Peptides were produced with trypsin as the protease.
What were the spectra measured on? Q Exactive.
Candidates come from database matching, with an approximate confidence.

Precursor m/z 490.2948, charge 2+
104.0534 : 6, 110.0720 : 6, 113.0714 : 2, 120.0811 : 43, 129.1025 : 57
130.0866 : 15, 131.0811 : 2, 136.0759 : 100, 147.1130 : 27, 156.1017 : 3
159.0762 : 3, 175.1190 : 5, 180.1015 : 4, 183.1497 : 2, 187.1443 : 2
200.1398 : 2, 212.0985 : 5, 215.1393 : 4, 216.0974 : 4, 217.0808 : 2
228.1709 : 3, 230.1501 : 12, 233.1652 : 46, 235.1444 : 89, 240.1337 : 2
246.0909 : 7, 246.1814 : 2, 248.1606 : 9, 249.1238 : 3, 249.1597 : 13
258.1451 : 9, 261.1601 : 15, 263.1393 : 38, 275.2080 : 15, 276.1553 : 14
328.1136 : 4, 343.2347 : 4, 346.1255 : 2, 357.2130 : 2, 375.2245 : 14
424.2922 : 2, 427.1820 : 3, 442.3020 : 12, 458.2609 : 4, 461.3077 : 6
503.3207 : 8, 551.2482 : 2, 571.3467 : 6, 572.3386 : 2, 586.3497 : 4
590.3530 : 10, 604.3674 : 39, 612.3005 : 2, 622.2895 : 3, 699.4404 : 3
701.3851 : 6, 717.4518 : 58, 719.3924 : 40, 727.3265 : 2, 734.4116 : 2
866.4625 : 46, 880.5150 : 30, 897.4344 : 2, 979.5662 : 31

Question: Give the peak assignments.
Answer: y1 = 147.1130, y2 = 276.1553, y3 = 375.2245, y4 = 503.3207, y5 = 604.3674, y6 = 717.4518, y7 = 880.5150, b2 = 263.1393, y1-H2O = 129.1025, y1-NH3 = 130.0866, y2-H2O = 258.1451, y3-H2O = 357.2130, y6-H2O = 699.4404, a2 = 235.1444, internal IT-CO = 187.1443, internal IT = 215.1393, internal KV = 228.1709, internal TK = 230.1501, internal ITK = 343.2347, internal ITKV = 442.3020, internal TKVE = 458.2609, immonium Y = 136.0759

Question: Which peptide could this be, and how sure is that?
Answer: {"VYITKVEK": "very high"}

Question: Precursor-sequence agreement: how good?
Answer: Compared with the calculated m/z (490.2948), the error amounts to +0.1 ppm.

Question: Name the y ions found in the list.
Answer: y1, y2, y3, y4, y5, y6 and y7.

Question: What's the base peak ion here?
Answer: That peak, m/z 136.0759, is immonium Y: the immonium ion of tyrosine.